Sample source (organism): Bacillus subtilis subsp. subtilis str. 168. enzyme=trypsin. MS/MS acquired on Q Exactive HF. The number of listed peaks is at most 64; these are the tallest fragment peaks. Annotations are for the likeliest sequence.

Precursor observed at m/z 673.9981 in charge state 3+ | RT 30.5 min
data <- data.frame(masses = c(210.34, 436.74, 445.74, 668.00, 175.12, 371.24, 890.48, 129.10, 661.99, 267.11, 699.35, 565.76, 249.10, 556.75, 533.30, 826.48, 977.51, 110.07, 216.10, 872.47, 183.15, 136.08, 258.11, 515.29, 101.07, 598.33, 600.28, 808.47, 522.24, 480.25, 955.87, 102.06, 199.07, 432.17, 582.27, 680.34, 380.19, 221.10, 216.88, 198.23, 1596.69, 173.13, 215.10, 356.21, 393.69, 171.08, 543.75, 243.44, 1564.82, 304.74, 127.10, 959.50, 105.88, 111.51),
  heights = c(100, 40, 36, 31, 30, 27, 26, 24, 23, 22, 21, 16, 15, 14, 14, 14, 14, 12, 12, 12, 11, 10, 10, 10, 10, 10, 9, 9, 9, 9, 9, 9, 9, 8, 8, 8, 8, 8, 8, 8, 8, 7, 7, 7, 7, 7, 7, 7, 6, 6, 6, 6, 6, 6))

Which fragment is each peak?
m/z 175.12: y1+ +R
m/z 533.30: y5+
m/z 680.34: y6+ +M[Oxidation]
m/z 890.48: y8+ +PL
m/z 445.74: y8++
m/z 977.51: y9+ +S
m/z 267.11: b2+ +EH
m/z 380.19: b3+ +I
m/z 600.28: b5+ +GY
m/z 699.35: b6+ +V
m/z 393.69: b7++ +S
m/z 522.24: b9++ +QE
m/z 565.76: b10++ +S
m/z 371.24: y3-H2O+
m/z 515.29: y5-H2O+
m/z 826.48: y8-CH4SO+
m/z 872.47: y8-H2O+
m/z 436.74: y8-H2O++
m/z 959.50: y9-H2O+
m/z 480.25: y9-H2O++
m/z 249.10: b2-H2O+
m/z 582.27: b5-H2O+
m/z 556.75: b10-H2O++
m/z 102.06: a1+
m/z 668.00: prec-H2O+++
m/z 216.10: internal SQ
m/z 258.11: internal QE
m/z 432.17: internal SQES
m/z 101.07: immonium Q
m/z 110.07: immonium H
m/z 136.08: immonium Y

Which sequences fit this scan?
* EHIGYVSQESPLM[Oxidation]SGTIR (0.99)

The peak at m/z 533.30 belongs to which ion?
m/z 533.30, ion y5+, the last 5 residues (SGTIR), charge 1+.